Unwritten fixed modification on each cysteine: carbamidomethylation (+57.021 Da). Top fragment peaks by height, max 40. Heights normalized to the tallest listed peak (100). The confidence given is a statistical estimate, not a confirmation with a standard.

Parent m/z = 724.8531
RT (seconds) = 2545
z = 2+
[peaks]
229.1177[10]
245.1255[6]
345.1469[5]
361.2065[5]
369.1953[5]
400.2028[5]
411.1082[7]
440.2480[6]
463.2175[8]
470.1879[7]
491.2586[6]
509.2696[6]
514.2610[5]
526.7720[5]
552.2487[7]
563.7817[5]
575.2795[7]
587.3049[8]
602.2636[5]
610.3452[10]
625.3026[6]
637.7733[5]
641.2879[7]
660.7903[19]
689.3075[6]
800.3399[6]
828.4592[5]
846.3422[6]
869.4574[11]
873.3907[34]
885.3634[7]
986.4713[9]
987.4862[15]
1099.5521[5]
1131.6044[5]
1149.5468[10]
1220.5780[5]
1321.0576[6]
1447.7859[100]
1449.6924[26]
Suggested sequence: EVAYLGNDEPDVK (99%)
Mass error: +5.9 ppm | Share of listed intensity explained: 24% | Precursor neutral mass: 1447.692 Da
Labelled peaks: {"873.39": "y8+", "229.12": "b2+", "1149.55": "y10+", "986.47": "y9+", "463.22": "b4+", "587.30": "y5+", "575.28": "y10++", "440.25": "y4-H2O+", "361.21": "y3+", "1220.58": "y11+"}

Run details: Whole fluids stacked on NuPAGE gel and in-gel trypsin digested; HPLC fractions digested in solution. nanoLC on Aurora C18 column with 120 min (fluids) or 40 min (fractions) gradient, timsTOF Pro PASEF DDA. Digestion of the proteins employed trypsin. Mass spectrometer: timsTOF Pro.